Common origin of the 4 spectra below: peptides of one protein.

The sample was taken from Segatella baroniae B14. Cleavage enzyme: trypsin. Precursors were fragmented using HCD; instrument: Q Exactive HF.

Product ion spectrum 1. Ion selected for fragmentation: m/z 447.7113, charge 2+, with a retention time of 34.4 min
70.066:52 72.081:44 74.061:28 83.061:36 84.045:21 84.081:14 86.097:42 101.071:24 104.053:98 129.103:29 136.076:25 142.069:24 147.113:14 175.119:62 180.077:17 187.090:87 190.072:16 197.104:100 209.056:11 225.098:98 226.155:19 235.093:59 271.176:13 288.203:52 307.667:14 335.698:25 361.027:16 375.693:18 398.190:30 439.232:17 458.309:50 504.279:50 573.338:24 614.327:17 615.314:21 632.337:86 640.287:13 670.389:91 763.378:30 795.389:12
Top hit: MMQSEIR
Probability: 0.99
Fragment assignments:
* 175.12 = y1+
* 288.20 = y2+
* 504.28 = y4+
* 632.34 = y5+
* 763.38 = y6+
* 271.18 = y2-NH3+
* 614.33 = y5-H2O+
* 615.31 = y5-NH3+
* 307.67 = y5-H2O++
* 235.09 = a2+
* 84.05 = imm(E-H2O)
* 86.10 = imm(L/I)
* 101.07 = imm(Q)
* 104.05 = imm(M)

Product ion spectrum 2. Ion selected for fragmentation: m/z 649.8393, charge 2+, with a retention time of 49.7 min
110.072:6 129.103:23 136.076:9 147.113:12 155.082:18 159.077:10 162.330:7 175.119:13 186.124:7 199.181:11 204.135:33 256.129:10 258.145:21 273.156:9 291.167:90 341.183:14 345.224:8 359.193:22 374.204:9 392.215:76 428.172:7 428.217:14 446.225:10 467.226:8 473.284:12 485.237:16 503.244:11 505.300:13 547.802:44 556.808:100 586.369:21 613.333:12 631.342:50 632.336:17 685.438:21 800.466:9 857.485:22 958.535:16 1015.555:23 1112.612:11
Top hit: GEPGTGDVIQAVR
Probability: 0.99
Fragment assignments:
* 175.12 = y1+
* 345.22 = y3+
* 473.28 = y4+
* 586.37 = y5+
* 685.44 = y6+
* 800.47 = y7+
* 857.49 = y8+
* 958.54 = y9+
* 1015.56 = y10+
* 1112.61 = y11+
* 556.81 = y11++
* 547.80 = y11-H2O++
* 159.08 = a2+
* 256.13 = a3+
* 155.08 = internal PG

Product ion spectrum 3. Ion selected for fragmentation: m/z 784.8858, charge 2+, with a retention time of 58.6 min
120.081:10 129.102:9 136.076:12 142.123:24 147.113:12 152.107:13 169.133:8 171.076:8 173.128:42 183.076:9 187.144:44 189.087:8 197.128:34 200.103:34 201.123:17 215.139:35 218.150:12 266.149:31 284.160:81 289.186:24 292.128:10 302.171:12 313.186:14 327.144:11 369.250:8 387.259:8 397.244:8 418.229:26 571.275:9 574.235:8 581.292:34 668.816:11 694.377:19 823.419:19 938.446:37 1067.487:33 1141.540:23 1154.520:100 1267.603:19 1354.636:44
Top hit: LTSLSEDELYEAAK
Probability: 0.99
Fragment assignments:
* 147.11 = y1+
* 218.15 = y2+
* 289.19 = y3+
* 418.23 = y4+
* 581.29 = y5+
* 694.38 = y6+
* 823.42 = y7+
* 938.45 = y8+
* 1067.49 = y9+
* 1154.52 = y10+
* 1267.60 = y11+
* 1354.64 = y12+
* 215.14 = b2+
* 302.17 = b3+
* 129.10 = y1-H2O+
* 201.12 = y2-NH3+
* 668.82 = y12-H2O++
* 197.13 = b2-H2O+
* 284.16 = b3-H2O+
* 397.24 = b4-H2O+
* 187.14 = a2+
* 171.08 = internal TS-H2O
* 189.09 = internal TS
* 136.08 = imm(Y)

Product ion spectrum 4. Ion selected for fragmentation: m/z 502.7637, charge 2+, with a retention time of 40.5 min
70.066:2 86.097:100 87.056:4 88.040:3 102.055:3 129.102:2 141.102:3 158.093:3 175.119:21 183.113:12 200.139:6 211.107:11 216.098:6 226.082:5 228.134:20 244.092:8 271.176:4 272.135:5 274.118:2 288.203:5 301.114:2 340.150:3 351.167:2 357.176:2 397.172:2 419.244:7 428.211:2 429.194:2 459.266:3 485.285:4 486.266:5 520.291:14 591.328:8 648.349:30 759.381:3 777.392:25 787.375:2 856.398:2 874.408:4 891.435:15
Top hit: INEGATMIR
Probability: 0.99
Fragment assignments:
* 175.12 = y1+
* 288.20 = y2+
* 419.24 = y3+
* 520.29 = y4+
* 591.33 = y5+
* 648.35 = y6+
* 777.39 = y7+
* 891.44 = y8+
* 228.13 = b2+
* 357.18 = b3+
* 158.09 = y1-NH3+
* 271.18 = y2-NH3+
* 759.38 = y7-H2O+
* 874.41 = y8-NH3+
* 211.11 = b2-NH3+
* 340.15 = b3-NH3+
* 397.17 = b4-NH3+
* 200.14 = a2+
* 216.10 = internal NE-CO
* 226.08 = internal NE-H2O
* 244.09 = internal NE
* 301.11 = internal NEG
* 86.10 = imm(L/I)
* 87.06 = imm(N)
* 102.06 = imm(E)

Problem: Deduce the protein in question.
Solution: Pyridoxal 5'-phosphate synthase subunit PdxS (pdxS, D8DSV8).

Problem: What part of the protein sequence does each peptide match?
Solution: INEGATMIR (137-145), GEPGTGDVIQAVR (148-160), MMQSEIR (164-170), LTSLSEDELYEAAK (172-185).

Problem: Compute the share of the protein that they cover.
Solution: 43 of 290 residues (15%).